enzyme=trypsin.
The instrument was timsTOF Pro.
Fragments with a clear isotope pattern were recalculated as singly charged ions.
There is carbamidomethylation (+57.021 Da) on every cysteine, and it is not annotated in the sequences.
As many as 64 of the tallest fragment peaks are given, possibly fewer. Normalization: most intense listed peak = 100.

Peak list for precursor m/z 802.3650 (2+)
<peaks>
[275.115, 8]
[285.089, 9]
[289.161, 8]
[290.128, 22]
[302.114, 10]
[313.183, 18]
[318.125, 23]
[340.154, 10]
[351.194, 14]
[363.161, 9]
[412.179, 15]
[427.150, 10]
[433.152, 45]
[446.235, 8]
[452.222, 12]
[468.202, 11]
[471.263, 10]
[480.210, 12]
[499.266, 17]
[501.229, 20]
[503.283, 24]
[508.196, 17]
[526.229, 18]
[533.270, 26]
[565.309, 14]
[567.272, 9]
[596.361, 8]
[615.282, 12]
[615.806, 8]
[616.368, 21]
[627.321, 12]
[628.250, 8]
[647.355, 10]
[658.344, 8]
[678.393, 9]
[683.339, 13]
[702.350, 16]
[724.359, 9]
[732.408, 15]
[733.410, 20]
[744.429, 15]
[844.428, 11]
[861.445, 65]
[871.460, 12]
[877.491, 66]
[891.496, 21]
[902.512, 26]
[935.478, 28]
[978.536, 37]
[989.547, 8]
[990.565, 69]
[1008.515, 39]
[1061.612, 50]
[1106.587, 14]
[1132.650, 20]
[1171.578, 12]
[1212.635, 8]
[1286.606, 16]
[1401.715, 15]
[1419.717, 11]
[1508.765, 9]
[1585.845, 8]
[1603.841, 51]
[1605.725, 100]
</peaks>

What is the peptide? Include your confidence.
MWDYFSQLSNNAK 99%

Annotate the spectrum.
m/z 861.445: y8
m/z 433.152: b3
m/z 1008.515: y9
m/z 533.270: y5
m/z 318.125: b2
m/z 526.229: YFSQ internal
m/z 1286.606: y11
m/z 1171.578: y10
m/z 446.235: y4

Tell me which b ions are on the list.
b2 and b3.

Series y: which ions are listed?
y4, y5, y8, y9, y10 and y11.